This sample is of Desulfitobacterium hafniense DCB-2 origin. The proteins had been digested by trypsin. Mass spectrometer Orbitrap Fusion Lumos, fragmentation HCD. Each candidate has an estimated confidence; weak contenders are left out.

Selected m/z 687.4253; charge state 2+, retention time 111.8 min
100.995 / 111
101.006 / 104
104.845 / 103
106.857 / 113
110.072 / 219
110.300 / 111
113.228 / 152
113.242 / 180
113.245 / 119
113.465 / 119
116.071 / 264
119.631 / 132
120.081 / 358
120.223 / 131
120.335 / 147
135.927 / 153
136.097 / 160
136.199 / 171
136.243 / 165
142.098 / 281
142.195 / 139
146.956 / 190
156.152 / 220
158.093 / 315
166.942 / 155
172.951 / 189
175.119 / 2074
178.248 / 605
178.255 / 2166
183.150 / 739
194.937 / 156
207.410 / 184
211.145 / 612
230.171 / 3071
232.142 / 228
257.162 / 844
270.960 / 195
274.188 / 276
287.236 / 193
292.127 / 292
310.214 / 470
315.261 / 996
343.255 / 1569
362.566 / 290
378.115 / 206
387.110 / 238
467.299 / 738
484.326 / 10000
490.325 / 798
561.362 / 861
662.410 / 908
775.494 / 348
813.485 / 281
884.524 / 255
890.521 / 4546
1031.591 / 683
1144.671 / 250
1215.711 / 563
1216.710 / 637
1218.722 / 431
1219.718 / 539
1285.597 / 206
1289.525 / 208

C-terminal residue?
Residue: arginine (R).

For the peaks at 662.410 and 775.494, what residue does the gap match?
The two peaks differ by 113.084; this matches leucine or isoleucine (L/I), residue mass 113.084.

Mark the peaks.
m/z 120.081: Imm-F
m/z 158.093: y1-NH3
m/z 175.119: y1
m/z 183.150: int(PI-CO)
m/z 211.145: int(PI)
m/z 230.171: tag ion
m/z 257.162: y2-NH3
m/z 274.188: y2
m/z 310.214: int(PIV)
m/z 315.261: a1
m/z 343.255: b1
m/z 467.299: y4-NH3
m/z 484.326: y4
m/z 490.325: b2
m/z 561.362: b3
m/z 662.410: b4
m/z 775.494: b5
m/z 813.485: y7
m/z 884.524: y8
m/z 890.521: b6
m/z 1031.591: y9

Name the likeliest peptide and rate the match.
[TMT6plex]-LFATLDPIVR
Confidence in the match: 99%

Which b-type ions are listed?
b1, b2, b3, b4, b5 and b6.

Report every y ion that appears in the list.
y1, y2, y4, y7, y8 and y9.

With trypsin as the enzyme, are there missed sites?
Missed sites: 0.

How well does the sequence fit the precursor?
The m/z calculates to 687.4213, so the error is +5.8 ppm.